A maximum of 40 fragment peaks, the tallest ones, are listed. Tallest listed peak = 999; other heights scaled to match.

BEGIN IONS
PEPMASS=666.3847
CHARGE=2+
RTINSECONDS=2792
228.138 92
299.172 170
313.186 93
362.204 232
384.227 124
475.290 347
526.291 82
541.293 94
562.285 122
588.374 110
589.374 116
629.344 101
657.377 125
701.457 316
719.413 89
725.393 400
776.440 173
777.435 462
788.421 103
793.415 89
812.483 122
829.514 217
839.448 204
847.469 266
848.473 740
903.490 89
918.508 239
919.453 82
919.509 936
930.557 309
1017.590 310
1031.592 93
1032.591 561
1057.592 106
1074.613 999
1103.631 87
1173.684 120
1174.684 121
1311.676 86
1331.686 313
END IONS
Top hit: SAVGSTQLLLSQK
Estimated confidence: high
Not ruled out: n/a
Modified residues: none | Calculated mass: 1330.7456 Da | Share of listed intensity explained: 36% | Backbone bonds with an ion: 10 of 12 | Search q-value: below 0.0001 | Order not fixed by the main ion series: S1-A2, Q12-K13
Peak annotations:
| m/z | ion |
|---|---|
| 362.204 | y3 |
| 475.290 | y4 |
| 588.374 | y5 |
| 657.377 | parent-18(2+) |
| 701.457 | y6 |
| 812.483 | y7-17 |
| 829.514 | y7 |
| 930.557 | y8 |
| 1017.590 | y9 |
| 1057.592 | b11 |
| 1074.613 | y10 |
| 1173.684 | y11 |
| 1174.684 | y11 iso1 |

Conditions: Sample species: Homo sapiens. The sample: material: cerebral cortex; clinical group: chronic traumatic encephalopathy; extract: sarkosyl-insoluble fraction. Protease used: trypsin. The instrument in this experiment was timsTOF Pro.